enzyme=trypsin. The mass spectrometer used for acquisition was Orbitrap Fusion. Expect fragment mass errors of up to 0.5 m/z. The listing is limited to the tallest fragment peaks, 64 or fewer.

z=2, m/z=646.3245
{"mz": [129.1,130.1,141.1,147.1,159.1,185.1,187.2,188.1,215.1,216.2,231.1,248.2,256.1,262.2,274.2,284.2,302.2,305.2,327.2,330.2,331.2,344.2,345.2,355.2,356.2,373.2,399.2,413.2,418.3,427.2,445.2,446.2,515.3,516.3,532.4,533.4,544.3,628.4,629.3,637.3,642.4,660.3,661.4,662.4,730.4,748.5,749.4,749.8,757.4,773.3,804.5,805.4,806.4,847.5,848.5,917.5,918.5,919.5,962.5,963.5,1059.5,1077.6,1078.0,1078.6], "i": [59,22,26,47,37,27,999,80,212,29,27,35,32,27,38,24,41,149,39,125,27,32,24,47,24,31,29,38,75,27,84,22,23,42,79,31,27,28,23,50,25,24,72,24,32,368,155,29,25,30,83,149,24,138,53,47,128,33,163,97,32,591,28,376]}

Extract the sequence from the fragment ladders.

Precursor m/z = 646.3245, charge = 2+, neutral mass = 1290.634 Da.

Reading from the C-terminal end, the y series starts at water plus a proton (19.018):
y1 147.1: +128.1 = K/Q
y2 248.2: +101.1 = T
y3 305.2: +57.0 = G
y4 418.3: +113.1 = L/I
y5 532.4: +114.1 = N
y6 661.4: +129.0 = E
y7 748.5: +87.1 = S
y8 847.5: +99.0 = V
y9 962.5: +115.0 = D
y10 1077.6: +115.1 = D
Final y -> MH+: 214.0 = perhaps D + V, or L/I + T (order unknown)

b series from the N-terminal end, starting value H+ (1.007):
b2 215.1: +214.1 = perhaps D + V, or L/I + T (order unknown)
b3 330.2: +115.1 = D
b4 445.2: +115.0 = D
b5 544.3: +99.1 = V

Partial sequence: [gap 214.1]DDVSENLGT(K/Q). Leu and Ile weigh the same, so both are written L.

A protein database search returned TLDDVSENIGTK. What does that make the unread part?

The gap of 214.1 is TL, calculated 214.132.
Whole peptide: calculated 1290.630 Da, measured 1290.634.

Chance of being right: 0.99
What each peak is: 147.1 -> y1 | 248.2 -> y2 | 305.2 -> y3 | 418.3 -> y4 | 532.4 -> y5 | 661.4 -> y6 | 748.5 -> y7 | 847.5 -> y8 | 962.5 -> y9 | 1077.6 -> y10 | 215.1 -> b2 | 330.2 -> b3 | 445.2 -> b4 | 544.3 -> b5 | 129.1 -> y1-H2O | 515.3 -> y5-NH3 | 730.4 -> y7-H2O | 1059.5 -> y10-H2O | 427.2 -> b4-H2O | 187.2 -> a2 | 302.2 -> a3 | 516.3 -> a5 | 637.3 -> precursor-H2O(2+) | 446.2 -> b4 iso1 | 533.4 -> y5 iso1 | 662.4 -> y6 iso1 | 749.4 -> y7 iso1 | 848.5 -> y8 iso1 | 963.5 -> y9 iso1